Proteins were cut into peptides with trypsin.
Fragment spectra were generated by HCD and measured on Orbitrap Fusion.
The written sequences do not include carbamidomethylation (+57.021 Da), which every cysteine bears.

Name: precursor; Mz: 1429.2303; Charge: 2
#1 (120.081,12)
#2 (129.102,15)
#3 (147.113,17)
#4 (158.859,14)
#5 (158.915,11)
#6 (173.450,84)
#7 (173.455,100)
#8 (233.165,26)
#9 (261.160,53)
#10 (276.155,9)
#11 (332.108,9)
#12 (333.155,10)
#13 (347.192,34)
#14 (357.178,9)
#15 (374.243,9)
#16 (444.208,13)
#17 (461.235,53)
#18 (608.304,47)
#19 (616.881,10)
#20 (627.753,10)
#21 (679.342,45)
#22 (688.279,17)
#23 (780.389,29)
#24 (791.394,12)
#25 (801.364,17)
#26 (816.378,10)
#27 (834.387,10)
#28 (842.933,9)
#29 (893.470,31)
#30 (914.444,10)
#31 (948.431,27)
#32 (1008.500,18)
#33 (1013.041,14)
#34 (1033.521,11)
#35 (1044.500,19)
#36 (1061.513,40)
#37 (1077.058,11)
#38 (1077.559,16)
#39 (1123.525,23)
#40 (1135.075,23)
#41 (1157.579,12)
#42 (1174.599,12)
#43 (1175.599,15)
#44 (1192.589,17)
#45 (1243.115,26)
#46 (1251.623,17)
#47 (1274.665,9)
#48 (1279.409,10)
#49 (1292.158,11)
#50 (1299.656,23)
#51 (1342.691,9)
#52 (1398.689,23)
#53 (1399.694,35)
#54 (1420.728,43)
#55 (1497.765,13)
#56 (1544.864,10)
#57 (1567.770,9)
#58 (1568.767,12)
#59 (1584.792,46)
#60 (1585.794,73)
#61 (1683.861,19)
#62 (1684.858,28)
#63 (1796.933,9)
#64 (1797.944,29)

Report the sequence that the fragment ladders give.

For precursor m/z 1429.2303 and charge 2+: neutral mass 2856.446 Da.

We read the y series from the C-terminus, starting from water plus a proton (19.018):
y1 147.113: +128.095 = K
y2 276.155: +129.042 = E
y3 347.192: +71.037 = A
y4 461.235: +114.043 = N
y5 608.304: +147.069 = F
y6 679.342: +71.038 = A
y7 780.389: +101.047 = T
y8 893.470: +113.081 = L/I
y9 1008.500: +115.030 = D
y10 1123.525: +115.025 = D
y11 1251.623: +128.098 = K
y12 1398.689: +147.066 = F
y13 1497.765: +99.076 = V
y14 1584.792: +87.027 = S
y15 1683.861: +99.069 = V
y16 1796.933: +113.072 = L/I
Mass difference, last y ion to MH+: 1060.52 = an unread stretch

b series, read from the N-terminus, beginning at a proton (1.007):
b2 261.160: +260.153 = a gap that may be F + L/I (this step gives no order)
b3 374.243: +113.083 = L/I
b(n) 834.387: +460.144 = an unread stretch
b(n) 948.431: +114.044 = N
b(n) 1061.513: +113.082 = L/I
b(n) 1174.599: +113.086 = L/I

These singly charged ions give only part of the sequence: [260.153]L[460.144]NLLVSVFKDDLTAFNAEK. Each L may be isoleucine.

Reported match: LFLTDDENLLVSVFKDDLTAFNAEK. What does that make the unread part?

Gap 260.153 -> LF (260.152)
Gap 460.144 -> TDDE (460.144)
Peptide mass: 2856.443 Da (calculated).

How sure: 99%
Interpreted peaks: F immonium 120.081; y1-H2O 129.102; y1 147.113; a2 233.165; b2 261.160; y2 276.155; int(TDD) 332.108; int(AFN) 333.155; y3 347.192; int(ENL) 357.178; b3 374.243; y4-NH3 444.208; y4 461.235; y5 608.304; y6 679.342; y7 780.389; b7-H2O 816.378; b7 834.387; y8 893.470; b8 948.431; y9 1008.500; a9 1033.521; b9 1061.513; y19(2+) 1077.058; y19(2+) M+1 1077.559; y10 1123.525; b10-NH3 1157.579; b10 1174.599; b10 M+1 1175.599; y11 1251.623; b12-H2O 1342.691; y12 1398.689; y12 M+1 1399.694; parent-NH3(2+) 1420.728; y13 1497.765; y14-NH3 1567.770; y14-NH3 M+1 1568.767; y14 1584.792; y14 M+1 1585.794; y15 1683.861; y15 M+1 1684.858; y16 1796.933